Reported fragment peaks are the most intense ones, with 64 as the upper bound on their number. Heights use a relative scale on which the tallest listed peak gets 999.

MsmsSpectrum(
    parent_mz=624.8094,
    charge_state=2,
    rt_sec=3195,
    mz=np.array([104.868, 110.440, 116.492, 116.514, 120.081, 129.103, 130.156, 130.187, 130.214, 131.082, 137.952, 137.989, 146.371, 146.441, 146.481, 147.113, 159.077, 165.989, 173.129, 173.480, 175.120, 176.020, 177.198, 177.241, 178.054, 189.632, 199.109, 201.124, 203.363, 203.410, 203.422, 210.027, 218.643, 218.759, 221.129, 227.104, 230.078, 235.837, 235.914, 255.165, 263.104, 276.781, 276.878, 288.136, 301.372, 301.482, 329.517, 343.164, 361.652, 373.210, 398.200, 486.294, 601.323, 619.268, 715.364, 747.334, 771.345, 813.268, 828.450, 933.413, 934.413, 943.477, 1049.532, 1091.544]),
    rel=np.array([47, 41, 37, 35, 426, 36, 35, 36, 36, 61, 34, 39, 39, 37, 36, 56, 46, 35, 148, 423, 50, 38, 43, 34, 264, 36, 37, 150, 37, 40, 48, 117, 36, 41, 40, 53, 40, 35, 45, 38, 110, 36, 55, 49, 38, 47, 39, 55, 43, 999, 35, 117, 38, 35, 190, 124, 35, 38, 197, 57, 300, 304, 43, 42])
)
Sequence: GTFDLNDIPEK [99%]
Modified residues: none | Theoretical neutral mass: 1247.6034 Da | Precursor mass error: +0.7 ppm | Bond coverage: 8 of 10 | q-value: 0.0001 | Source protein: High-molecular-weight cytochrome c (hmcA, P24092) | Species: Nitratidesulfovibrio vulgaris | Neutral mass: 1247.604 Da
Peaks accounted for: 120.081 F immonium, 129.103 y1-H2O, 131.082 a2, 147.113 y1, 159.077 b2, 199.109 int PE-CO, 227.104 int PE, 230.078 int ND, 263.104 int FD, 288.136 b3-H2O, 343.164 int DLN, 373.210 y3, 486.294 y4, 601.323 y5, 715.364 y6, 828.450 y7, 943.477 y8

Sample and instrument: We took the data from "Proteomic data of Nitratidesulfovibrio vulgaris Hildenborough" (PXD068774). Sample: Nitratidesulfovibrio vulgaris str. Hildenborough. Experimental condition: strain: Hildenborough DSM 644; material: whole cell pellet; treatment: no sulfamethoxazole; dose: 0 µM; medium: hydrogen, acetate, sulfate; time: day 31, late stationary phase; extract: tryptic digest of crude extract. Cleaved with trypsin. Setup: Orbitrap Fusion, HCD.